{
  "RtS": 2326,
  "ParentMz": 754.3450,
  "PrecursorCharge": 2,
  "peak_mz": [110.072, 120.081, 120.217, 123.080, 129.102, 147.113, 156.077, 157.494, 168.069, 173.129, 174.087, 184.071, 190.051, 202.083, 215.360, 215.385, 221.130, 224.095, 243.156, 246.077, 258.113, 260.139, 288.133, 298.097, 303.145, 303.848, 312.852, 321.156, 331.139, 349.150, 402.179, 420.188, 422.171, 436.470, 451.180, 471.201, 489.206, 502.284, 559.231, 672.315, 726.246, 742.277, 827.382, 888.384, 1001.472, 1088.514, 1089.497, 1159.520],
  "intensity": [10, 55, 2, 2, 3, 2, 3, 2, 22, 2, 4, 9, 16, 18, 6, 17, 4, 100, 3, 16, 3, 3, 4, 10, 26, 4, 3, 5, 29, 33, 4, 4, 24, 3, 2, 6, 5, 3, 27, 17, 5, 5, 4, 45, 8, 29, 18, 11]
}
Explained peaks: 147.113: y(1); 422.171: y(3); 559.231: y(4); 672.315: y(5); 888.384: y(7); 1001.472: y(8); 1088.514: y(9); 202.083: b(2); 349.150: b(3); 420.188: b(4); 129.102: y(1)-H2O; 184.071: b(2)-H2O; 331.139: b(3)-H2O; 402.179: b(4)-H2O; 489.206: b(5)-H2O; 174.087: a(2); 321.156: a(3); 298.097: int HC[+57.0215]; 110.072: immonium H; 120.081: immonium F
Ranking: {"[+43.0058]-GTFASLSELHC[+57.0215]DK": "80%"}

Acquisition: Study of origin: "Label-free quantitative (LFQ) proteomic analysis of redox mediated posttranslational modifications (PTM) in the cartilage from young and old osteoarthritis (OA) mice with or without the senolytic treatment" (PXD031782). Organism(s): Mus musculus. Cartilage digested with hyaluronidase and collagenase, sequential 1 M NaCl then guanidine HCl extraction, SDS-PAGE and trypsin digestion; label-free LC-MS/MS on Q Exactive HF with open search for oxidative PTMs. Sample details: strain: C57BL/6; material: knee joint cartilage; health: osteoarthritis (anterior cruciate ligament transection). Proteins were proteolysed with trypsin. The measurements were made on Q Exactive HF.